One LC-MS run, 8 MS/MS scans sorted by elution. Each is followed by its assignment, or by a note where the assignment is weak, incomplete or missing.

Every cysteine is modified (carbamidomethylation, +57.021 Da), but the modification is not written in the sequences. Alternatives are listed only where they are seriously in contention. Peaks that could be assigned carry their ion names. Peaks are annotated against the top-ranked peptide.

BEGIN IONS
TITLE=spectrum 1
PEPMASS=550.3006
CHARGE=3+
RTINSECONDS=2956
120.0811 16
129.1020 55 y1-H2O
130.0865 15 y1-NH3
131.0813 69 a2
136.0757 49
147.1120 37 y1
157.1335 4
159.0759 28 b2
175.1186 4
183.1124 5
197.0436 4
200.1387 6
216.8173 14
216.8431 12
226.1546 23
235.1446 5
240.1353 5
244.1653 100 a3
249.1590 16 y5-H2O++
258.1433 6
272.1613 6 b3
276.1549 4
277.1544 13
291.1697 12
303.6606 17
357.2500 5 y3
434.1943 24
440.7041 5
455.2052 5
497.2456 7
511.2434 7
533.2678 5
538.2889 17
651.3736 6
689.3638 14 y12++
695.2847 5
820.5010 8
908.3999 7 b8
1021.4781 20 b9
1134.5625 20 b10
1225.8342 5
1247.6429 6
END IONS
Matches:
1. ASIEQLLDLITGPLK and a calcium ion in place of two protons (+37.947 Da), position not fixed by the fragments (highly likely, 85%)
Organism: Streptococcus mutans

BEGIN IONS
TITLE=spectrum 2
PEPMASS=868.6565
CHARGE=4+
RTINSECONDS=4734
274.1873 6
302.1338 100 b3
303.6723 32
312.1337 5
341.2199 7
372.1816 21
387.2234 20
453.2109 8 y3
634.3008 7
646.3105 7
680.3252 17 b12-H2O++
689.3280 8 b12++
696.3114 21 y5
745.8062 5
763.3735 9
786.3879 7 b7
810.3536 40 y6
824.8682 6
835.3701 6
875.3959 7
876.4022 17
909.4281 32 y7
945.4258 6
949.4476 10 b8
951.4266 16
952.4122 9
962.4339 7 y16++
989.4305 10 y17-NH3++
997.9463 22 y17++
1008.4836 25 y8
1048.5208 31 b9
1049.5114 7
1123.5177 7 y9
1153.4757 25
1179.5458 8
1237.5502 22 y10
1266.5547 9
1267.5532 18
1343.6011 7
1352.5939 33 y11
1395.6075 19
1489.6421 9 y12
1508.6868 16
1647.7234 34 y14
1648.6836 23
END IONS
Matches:
1. SVDIPHHYVQNSVAYIGTHDNDVVNGWYDR with an M+1 precursor (about even, 50%)
2. SVDIPHHYVQN[Deamidated]SVAYIGTHDNDVVNGWYDR (about even, 40%)
3. SVDIPHHYVQ[Deamidated]NSVAYIGTHDNDVVNGWYDR (less likely, 5%)
The 1 Da shift has two readings: isotope or deamidation.
Organism: Streptococcus mutans

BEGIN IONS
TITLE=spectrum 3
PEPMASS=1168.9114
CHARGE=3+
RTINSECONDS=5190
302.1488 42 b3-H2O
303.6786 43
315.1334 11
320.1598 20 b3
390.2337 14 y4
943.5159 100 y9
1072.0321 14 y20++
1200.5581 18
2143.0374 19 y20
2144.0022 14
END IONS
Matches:
1. FATVGGEAVDSVEVPDDLNM[Oxidation]KDGVVPNQTISVGK with an M+1 precursor (about even, 60%)

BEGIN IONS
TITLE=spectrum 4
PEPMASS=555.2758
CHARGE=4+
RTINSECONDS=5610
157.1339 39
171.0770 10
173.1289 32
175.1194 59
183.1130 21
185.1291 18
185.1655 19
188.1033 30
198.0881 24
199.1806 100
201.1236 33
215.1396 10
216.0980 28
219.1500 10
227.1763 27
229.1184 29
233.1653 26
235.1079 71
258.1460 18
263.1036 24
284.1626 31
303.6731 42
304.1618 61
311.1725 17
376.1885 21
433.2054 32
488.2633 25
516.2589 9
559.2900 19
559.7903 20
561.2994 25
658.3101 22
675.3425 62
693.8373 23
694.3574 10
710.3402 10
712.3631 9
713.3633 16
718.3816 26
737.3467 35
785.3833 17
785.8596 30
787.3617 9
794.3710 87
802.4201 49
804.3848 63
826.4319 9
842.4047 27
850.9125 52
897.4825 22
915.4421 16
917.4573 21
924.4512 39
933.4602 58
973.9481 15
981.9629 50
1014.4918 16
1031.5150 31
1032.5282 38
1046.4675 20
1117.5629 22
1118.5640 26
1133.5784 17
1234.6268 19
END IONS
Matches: unidentified

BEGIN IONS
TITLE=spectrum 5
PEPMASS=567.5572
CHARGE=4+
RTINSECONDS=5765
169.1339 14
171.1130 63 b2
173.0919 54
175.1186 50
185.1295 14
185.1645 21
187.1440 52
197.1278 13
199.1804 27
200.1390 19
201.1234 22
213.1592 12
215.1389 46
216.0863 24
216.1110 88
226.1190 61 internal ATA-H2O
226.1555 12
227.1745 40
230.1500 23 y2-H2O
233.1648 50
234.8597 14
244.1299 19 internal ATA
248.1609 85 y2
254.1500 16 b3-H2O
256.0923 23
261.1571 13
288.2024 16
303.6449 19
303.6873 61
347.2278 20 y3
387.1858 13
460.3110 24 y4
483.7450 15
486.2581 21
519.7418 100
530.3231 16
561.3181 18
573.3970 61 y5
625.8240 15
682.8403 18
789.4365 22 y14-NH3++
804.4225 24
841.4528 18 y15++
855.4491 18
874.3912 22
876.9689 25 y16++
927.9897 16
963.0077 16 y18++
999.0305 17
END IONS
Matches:
1. VATAATASVLDIVNSDKLLVTK plus a calcium ion in place of two protons (+37.947 Da), site not determined (about even, 40%)

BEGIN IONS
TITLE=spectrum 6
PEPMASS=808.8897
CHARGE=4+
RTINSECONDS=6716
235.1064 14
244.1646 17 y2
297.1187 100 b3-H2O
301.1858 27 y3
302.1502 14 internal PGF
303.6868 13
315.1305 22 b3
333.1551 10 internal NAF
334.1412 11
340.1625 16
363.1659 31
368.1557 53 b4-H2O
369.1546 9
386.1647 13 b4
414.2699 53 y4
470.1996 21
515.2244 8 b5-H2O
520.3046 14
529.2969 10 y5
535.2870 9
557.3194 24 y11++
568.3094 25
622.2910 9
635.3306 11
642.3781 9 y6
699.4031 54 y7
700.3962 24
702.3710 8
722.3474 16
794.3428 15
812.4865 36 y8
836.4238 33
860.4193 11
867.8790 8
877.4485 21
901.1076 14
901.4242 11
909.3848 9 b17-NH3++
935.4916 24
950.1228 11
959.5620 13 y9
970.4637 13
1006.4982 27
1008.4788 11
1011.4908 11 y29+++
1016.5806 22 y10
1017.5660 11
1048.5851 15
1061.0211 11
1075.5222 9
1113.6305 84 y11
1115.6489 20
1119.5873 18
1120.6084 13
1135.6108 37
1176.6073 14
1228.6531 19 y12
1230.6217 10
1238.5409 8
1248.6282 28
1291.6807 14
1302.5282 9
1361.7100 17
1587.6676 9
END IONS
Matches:
1. EANAFADYTEVKDTEGAAVDPGFLGLDIGPK plus a sodium ion in place of a proton (+21.982 Da), site not determined (about even, 40%)

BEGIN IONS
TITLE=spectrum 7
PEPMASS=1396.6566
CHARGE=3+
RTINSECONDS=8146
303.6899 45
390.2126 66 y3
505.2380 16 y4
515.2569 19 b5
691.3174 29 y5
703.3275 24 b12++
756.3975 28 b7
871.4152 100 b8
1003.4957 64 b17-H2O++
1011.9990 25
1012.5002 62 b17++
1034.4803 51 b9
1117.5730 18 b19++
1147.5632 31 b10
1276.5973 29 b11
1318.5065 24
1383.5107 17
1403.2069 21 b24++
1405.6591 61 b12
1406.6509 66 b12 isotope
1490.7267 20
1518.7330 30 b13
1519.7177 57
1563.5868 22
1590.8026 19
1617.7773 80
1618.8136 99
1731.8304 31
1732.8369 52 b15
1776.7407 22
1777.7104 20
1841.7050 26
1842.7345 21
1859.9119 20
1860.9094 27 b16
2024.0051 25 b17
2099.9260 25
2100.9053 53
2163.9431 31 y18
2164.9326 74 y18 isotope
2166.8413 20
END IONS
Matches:
1. RSAAEQIDYIEELVN[Deamidated]KYPIITIEDAM[Oxidation]DENDWDGWK with an M+1 precursor (more likely than not, 75%)
2. RSAAEQIDYIEELVNKYPIITIEDAM[Oxidation]DEN[Deamidated]DWDGWK with an M+1 precursor (less likely, 15%)
Organism: Streptococcus mutans

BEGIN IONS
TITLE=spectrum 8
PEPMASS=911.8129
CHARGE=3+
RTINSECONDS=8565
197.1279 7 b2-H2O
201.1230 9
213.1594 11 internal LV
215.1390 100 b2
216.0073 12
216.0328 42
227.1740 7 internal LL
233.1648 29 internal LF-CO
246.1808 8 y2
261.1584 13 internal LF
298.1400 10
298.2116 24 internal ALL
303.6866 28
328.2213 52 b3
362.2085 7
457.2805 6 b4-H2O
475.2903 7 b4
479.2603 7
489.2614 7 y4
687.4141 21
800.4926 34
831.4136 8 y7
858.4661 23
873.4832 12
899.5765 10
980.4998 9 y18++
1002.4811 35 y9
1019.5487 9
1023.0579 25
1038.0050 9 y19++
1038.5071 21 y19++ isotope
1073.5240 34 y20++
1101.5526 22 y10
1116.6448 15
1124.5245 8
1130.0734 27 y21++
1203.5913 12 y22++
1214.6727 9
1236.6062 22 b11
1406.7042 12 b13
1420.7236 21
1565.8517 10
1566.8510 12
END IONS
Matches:
1. TLLFIADDEPVVALLVGNDQVNEVK + a sodium ion in place of a proton (+21.982 Da) (site open) (highly likely, 90%)
Organism: Streptococcus mutans

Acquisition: Material from Streptococcus mutans serotype C was analysed. Conditions of this sample: material: cytoplasmic membrane; medium: Terleckyj defined medium; genotype: wild type. Cleavage enzyme: trypsin. Instrument for these spectra: Q Exactive HF.